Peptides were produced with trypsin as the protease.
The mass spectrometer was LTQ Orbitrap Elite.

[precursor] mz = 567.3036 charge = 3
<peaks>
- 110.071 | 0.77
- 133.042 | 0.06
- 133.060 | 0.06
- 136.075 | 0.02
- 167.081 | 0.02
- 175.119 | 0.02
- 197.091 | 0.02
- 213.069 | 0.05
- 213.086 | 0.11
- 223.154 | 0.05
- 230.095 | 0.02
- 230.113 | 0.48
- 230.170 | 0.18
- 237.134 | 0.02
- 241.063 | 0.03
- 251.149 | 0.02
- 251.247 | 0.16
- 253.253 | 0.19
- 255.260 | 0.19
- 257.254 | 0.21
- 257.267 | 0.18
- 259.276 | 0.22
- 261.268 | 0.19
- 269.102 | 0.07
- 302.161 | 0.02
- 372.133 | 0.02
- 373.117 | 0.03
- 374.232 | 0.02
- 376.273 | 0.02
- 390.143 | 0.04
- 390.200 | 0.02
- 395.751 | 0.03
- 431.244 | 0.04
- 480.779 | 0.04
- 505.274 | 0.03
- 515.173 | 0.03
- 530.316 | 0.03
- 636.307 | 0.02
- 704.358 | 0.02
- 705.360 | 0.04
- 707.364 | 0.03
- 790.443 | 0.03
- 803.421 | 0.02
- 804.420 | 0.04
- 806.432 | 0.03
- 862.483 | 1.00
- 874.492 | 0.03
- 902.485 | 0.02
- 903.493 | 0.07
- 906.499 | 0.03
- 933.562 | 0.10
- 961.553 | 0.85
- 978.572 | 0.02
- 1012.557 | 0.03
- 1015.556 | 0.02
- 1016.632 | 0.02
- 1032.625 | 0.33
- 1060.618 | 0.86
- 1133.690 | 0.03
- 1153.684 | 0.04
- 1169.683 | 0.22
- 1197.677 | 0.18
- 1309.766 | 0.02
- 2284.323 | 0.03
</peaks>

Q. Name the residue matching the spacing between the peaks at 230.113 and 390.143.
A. The spacing of 160.030 matches cysteine (C) with carbamidomethylation, whose residue mass is 160.031.

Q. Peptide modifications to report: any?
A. Yes. To report: a TMT 6/10/11-plex tag on the N-terminus, carbamidomethylation on C1, a TMT 6/10/11-plex tag on K2 and carbamidomethylation on C8.

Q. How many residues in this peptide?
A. Length: 10 residues.

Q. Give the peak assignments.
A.
b(3) 862.483
b(5) 1060.618
b(4) 961.553
immonium H 110.071
y(2) 230.113
a(5) 1032.625
a(6) 1169.683
whole tag 230.170
b(6) 1197.677
y(2)-NH3 213.086
a(4) 933.562
immonium C(cam) 133.042
y(1) 133.060
internal HL-CO 223.154
y(3) 390.143
y(3)-NH3 373.117
b(1) 390.200
internal VH 237.134
internal HL 251.149
b(2)(2+) 374.232
y(3)-H2O 372.133

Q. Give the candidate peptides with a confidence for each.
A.
- [TMT6plex]-C[Carbamidomethyl]K[TMT6plex]DVVHLC[Carbamidomethyl]PN	very high, 99%